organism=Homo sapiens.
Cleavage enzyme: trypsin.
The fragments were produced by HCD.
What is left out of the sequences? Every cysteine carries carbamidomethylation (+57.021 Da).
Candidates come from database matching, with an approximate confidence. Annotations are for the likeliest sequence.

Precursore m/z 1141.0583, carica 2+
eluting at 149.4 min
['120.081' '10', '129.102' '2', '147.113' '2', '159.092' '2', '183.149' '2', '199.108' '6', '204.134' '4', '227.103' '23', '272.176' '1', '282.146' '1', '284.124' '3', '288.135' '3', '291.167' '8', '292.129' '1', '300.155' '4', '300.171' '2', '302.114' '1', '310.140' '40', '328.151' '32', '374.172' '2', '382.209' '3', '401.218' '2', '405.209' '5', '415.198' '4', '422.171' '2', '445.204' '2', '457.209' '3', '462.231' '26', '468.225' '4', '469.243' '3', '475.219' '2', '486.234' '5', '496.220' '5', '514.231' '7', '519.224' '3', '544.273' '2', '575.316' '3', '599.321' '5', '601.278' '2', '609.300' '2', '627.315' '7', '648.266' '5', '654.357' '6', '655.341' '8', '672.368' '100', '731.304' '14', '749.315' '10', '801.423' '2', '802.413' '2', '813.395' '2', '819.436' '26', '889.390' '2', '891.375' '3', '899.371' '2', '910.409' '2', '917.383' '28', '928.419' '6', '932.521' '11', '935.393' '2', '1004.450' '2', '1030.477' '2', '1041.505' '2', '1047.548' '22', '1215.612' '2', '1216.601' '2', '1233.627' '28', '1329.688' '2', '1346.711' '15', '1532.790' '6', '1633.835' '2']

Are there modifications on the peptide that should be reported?
Reportable modification: yes; cyclisation to pyroglutamate on the N-terminus.

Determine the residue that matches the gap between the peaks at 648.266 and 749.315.
Gap 101.049: threonine (T), residue mass 101.048.

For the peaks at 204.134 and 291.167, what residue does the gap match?
Difference 87.033, in line with serine (S) (residue mass 87.032).

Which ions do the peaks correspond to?
- 120.08: imm F
- 129.10: y1-18
- 147.11: y1
- 159.09: imm W
- 199.11: int PE-28
- 204.13: y2
- 227.10: int PE
- 272.18: int WL-28
- 288.14: int TW
- 291.17: y3
- 300.17: int WL
- 302.11: int WD
- 310.14: int PET-18
- 328.15: int PET
- 374.17: int FPE
- 382.21: int PIGN
- 401.22: int TWL
- 405.21: y4
- 415.20: int LWD
- 422.17: b3
- 445.20: y5-17
- 462.23: y5
- 469.24: int PIGNS
- 475.22: int FPET
- 514.23: int PETW
- 519.22: b4
- 575.32: y6
- 601.28: int WLWD
- 627.32: int PETWL
- 648.27: b5
- 654.36: y7-18
- 655.34: y7-17
- 672.37: y7
- 731.30: b6-18
- 749.32: b6
- 801.42: y8-18
- 802.41: y8-17
- 813.40: int PETWLW
- 819.44: y8
- 917.38: b7-18
- 932.52: y9
- 935.39: b7
- 1030.48: b8-18
- 1047.55: y10
- 1215.61: y11-18
- 1216.60: y11-17
- 1233.63: y11
- 1329.69: y12-17
- 1346.71: y12
- 1532.79: y13
- 1633.84: y14

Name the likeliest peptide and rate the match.
1. (pyro)-QYFPETWLWDLFPIGNSGK | 99%

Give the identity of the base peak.
m/z 672.368: y7, the last 7 residues (PIGNSGK), charge 1+.